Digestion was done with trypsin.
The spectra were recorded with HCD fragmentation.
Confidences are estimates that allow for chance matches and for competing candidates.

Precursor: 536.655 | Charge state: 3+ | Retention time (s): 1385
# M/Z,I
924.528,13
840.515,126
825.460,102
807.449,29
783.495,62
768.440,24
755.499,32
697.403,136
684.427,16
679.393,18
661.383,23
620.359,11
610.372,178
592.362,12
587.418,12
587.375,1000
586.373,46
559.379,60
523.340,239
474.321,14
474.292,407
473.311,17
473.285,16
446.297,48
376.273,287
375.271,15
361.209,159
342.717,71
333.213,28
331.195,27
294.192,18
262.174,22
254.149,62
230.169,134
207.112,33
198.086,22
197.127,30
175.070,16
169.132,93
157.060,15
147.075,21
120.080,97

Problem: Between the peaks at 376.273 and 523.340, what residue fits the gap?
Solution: The spacing comes out at 147.067. That corresponds to phenylalanine (F), residue mass 147.068.

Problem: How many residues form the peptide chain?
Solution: Peptide length = 11 residues.

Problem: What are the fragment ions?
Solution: 376.273 -> y1+; 523.340 -> y2+; 262.174 -> y2++; 610.372 -> y3+; 697.403 -> y4+; 768.440 -> y5+; 825.460 -> y6+; 924.528 -> y7+; 361.209 -> b1+; 474.292 -> b2+; 587.375 -> b3+; 684.427 -> b4+; 783.495 -> b5+; 840.515 -> b6+; 592.362 -> y3-H2O+; 679.393 -> y4-H2O+; 807.449 -> y6-H2O+; 333.213 -> a1+; 446.297 -> a2+; 559.379 -> a3+; 755.499 -> a5+; 147.075 -> int. SS-CO; 157.060 -> int. SS-H2O; 169.132 -> int. PV-CO; 175.070 -> int. SS; 197.127 -> int. PV; 254.149 -> int. PVG; 120.080 -> immonium F; 230.169 -> whole tag

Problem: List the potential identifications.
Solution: (+229.16)-MILPVGASSFK(+229.16) (99%)

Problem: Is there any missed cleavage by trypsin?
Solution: It has none.

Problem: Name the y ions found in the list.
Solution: y1, y2, y3, y4, y5, y6 and y7.

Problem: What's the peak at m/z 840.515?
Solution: The identity of the m/z 840.515 peak is b6+: the first 6 residues (MILPVG), charge 1+.